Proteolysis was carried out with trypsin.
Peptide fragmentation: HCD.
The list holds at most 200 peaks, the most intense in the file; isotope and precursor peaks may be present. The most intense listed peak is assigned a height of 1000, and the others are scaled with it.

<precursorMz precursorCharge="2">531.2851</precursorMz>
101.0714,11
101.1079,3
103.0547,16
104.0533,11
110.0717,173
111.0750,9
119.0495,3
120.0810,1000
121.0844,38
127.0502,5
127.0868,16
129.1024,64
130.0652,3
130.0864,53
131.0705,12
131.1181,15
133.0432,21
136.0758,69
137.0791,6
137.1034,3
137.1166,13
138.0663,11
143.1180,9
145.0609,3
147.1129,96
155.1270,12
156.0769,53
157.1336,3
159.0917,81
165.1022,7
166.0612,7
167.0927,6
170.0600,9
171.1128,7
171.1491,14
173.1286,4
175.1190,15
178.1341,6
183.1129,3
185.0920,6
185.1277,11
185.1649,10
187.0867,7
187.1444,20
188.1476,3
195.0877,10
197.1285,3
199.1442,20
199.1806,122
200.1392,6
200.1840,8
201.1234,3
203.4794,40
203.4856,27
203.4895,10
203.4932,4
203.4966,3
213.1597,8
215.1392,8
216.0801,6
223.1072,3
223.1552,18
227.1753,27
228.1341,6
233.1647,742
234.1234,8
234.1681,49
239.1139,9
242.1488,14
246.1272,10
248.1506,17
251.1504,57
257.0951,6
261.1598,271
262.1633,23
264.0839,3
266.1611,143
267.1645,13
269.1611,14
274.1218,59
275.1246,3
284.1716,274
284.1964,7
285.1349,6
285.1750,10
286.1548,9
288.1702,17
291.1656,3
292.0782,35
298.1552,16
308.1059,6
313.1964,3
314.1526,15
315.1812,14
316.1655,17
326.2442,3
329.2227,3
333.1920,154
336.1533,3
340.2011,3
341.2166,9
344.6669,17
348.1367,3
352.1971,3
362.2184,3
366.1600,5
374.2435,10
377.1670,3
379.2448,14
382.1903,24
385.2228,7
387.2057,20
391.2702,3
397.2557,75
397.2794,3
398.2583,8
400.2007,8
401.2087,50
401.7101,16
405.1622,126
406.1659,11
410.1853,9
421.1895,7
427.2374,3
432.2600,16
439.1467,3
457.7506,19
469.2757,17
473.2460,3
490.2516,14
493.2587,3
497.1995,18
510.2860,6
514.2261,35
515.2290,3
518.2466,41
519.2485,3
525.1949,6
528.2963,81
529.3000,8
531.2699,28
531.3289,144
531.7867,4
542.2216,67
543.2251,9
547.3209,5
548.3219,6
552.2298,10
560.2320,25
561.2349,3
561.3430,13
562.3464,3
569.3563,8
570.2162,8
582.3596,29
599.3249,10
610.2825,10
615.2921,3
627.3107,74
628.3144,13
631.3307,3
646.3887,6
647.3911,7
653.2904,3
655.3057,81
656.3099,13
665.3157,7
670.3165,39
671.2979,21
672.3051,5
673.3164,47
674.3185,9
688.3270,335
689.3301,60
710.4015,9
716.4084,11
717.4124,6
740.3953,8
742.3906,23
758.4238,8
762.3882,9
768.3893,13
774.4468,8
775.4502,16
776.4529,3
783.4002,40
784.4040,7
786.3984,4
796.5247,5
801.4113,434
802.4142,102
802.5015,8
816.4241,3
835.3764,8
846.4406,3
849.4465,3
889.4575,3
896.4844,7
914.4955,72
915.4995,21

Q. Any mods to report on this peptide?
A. Yes, record carbamidomethylation on C4.

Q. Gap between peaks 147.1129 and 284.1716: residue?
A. The distance between the peaks is 137.0587, which fits the residue mass of histidine (H), 137.0589.

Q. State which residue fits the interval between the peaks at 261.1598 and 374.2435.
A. The gap amounts to 113.0837; the matching residue is leucine or isoleucine (L/I) at residue mass 113.0841.

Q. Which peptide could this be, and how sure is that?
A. FLIC[Carbamidomethyl]MLHK
Confidence: confident

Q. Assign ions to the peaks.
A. 101.1079 K immonium; 104.0533 M immonium; 110.0717 H immonium; 111.0750 H immonium M+1; 120.0810 F immonium; 121.0844 F immonium M+1; 129.1024 y1-H2O; 130.0864 y1-NH3; 133.0432 C(cam) immonium; 147.1129 y1; 199.1806 internal LI-CO; 200.1840 internal LI-CO M+1; 223.1552 internal LH-CO; 227.1753 internal LI; 233.1647 a2; 234.1681 a2 M+1; 246.1272 internal IC[Carbamidomethyl]-CO; 251.1504 internal LH; 261.1598 b2; 262.1633 b2 M+1; 264.0839 internal C[Carbamidomethyl]M-CO; 266.1611 y2-H2O; 267.1645 y2-H2O M+1; 274.1218 internal IC[Carbamidomethyl]; 275.1246 internal IC[Carbamidomethyl] M+1; 284.1716 y2; 285.1750 y2 M+1; 292.0782 internal C[Carbamidomethyl]M; 336.1533 y5-NH3^2; 344.6669 y5^2; 374.2435 b3; 379.2448 y3-H2O; 382.1903 internal MLH; 387.2057 internal LIC[Carbamidomethyl]; 397.2557 y3; 398.2583 y3 M+1; 401.2087 y6^2; 401.7101 y6^2 M+1; 405.1622 internal IC[Carbamidomethyl]M; 406.1659 internal IC[Carbamidomethyl]M M+1; 457.7506 y7^2; 510.2860 y4-H2O; 518.2466 internal LIC[Carbamidomethyl]M; 519.2485 internal LIC[Carbamidomethyl]M M+1; 528.2963 y4; 529.3000 y4 M+1; 542.2216 internal C[Carbamidomethyl]MLH; 543.2251 internal C[Carbamidomethyl]MLH M+1; 665.3157 b5; 671.2979 y5-NH3; 672.3051 y5-NH3 M+1; 688.3270 y5; 689.3301 y5 M+1; 801.4113 y6; 802.4142 y6 M+1; 914.4955 y7; 915.4995 y7 M+1

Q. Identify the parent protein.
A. SWI/SNF-related matrix-associated actin-dependent regulator of chromatin subfamily A member 5 (SMARCA5, O60264), residues 954 to 961; number of other genes with the same peptide: 1.

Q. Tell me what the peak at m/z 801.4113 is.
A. The signal at m/z 801.4113 is annotated y6: the last 6 residues (ICMLHK), charge 1+.

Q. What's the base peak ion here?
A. The ion F immonium gives the peak at m/z 120.0810; it corresponds to the immonium ion of phenylalanine.